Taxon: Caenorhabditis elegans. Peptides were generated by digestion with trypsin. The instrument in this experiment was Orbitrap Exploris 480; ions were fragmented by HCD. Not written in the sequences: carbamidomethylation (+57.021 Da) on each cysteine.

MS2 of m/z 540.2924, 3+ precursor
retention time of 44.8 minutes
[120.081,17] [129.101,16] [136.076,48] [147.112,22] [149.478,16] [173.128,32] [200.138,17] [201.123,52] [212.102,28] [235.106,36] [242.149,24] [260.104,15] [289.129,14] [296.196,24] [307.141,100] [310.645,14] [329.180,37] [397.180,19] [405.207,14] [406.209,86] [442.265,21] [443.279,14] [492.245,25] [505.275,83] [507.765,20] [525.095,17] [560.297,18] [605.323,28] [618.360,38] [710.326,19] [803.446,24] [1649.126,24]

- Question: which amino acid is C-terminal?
  Lysine (K)

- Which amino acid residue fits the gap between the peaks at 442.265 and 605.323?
  The spacing comes out at 163.058. That corresponds to tyrosine (Y), residue mass 163.063.

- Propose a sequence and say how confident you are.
  1. ISLQYPNANLVVCK - 99%

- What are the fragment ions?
  y1-H2O = 129.101, imm. Y = 136.076, y1 = 147.112, a2 = 173.128, b2 = 201.123, int PN = 212.102, int LQ = 242.149, int VC = 260.104, y2-H2O = 289.129, b3-H2O = 296.196, y2 = 307.141, int SLQ = 329.180, int PNAN = 397.180, int LQY = 405.207, y3 = 406.209, b4 = 442.265, int SLQY = 492.245, y4 = 505.275, y9(2+) = 507.765, b5 = 605.323, y5 = 618.360, y7 = 803.446

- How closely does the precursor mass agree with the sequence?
  With a calculated m/z of 540.2922, the error comes to +0.3 ppm.

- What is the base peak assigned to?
  mz=307.141; ion=y2; description=the last 2 residues (CK), charge 1+

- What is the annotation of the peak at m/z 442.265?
  m/z 442.265 represents b4, namely the first 4 residues (ISLQ), charge 1+.

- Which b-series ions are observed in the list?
  b2, b4 and b5.